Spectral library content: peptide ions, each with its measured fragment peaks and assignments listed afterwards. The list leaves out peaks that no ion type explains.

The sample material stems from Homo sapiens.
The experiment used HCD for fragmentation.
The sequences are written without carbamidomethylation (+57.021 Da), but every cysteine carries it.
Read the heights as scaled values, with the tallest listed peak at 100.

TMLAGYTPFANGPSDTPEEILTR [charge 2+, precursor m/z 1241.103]
1844.90   26 (y17)
1743.86   100 (y16)
1646.77   10 (y15)
1428.70   25 (y13)
1408.67   25 (b14)
1314.65   25 (y12)
1257.64   12 (y11)
1232.57   13 (p-NH3++)
1232.09   12 (p-H2O++)
958.51   26 (y8)
872.42   30 (y16++)
857.48   16 (y7)
637.31   9 (b6)
619.28   9 (b6-H2O)
389.25   9 (y3)
233.10   10 (b2)
Conf.: secure

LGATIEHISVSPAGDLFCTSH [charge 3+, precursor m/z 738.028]
1109.60   18 (b11 isotope)
1108.60   16 (b11)
1104.46   47 (y10)
1090.58   39 (b11-H2O)
1021.57   17 (b10)
1007.43   34 (y9)
1003.54   37 (b10-H2O)
936.38   91 (y8)
922.49   22 (b9)
835.46   33 (b8)
764.33   22 (y6)
722.38   22 (b7)
651.25   68 (y5)
552.74   73 (y10++)
504.18   67 (y4)
452.75   15 (b9-H2O++)
344.16   17 (y3)
341.14   54 (int. PAGD)
325.18   14 (b4-H2O)
256.13   16 (int. SPA)
243.11   20 (y2)
225.10   13 (y2-H2O)
201.12   21 (int. IS)
187.11   16 (int. SV)
171.11   64 (b2)
169.10   42 (int. PA)
156.08   100 (y1)
143.12   19 (a2)
141.10   45 (int. PA-CO)
120.08   58 (imm. F)
110.07   59 (imm. H)
Conf.: secure